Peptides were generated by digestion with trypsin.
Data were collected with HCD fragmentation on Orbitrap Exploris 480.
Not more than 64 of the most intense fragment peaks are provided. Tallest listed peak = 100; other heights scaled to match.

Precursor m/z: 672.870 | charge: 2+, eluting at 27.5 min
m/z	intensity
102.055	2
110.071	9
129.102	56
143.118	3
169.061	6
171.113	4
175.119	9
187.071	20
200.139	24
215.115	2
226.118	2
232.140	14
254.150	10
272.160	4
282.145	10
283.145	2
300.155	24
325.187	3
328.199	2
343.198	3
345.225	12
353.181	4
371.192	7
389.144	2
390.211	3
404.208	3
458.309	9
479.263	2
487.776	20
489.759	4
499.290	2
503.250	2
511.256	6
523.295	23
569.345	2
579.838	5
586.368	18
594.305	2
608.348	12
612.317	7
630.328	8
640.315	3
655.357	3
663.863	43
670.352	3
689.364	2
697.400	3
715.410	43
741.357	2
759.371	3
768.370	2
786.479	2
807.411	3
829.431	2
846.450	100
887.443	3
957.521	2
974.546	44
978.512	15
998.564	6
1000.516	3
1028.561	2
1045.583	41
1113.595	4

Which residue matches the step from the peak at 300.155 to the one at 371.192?
That is a gap of 71.037, so it matches alanine (A) (residue mass 71.037).

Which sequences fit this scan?
* EGIAKMEQILGR (99%)

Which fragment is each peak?
a1 102.055, internal GI-28 143.118, b2-18 169.061, internal GI 171.113, y1 175.119, b2 187.071, internal AK 200.139, y2-17 215.115, y2 232.140, a3 272.160, b3-18 282.145, b3 300.155, y3-17 328.199, a4 343.198, y3 345.225, b4-18 353.181, b4 371.192, y4 458.309, y8-17(2+) 479.263, y8(2+) 487.776, b5 499.290, y9(2+) 523.295, y5-17 569.345, y10(2+) 579.838, y5 586.368, y11(2+) 608.348, b6-18 612.317, b6 630.328, precursor-18(2+) 663.863, y6-18 697.400, y6 715.410, b7-18 741.357, b7 759.371, y7-17 829.431, y7 846.450, y8-17 957.521, y8 974.546, b9 1000.516, y9-17 1028.561, y9 1045.583, b10 1113.595

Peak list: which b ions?
b2, b3, b4, b5, b6, b7, b9 and b10.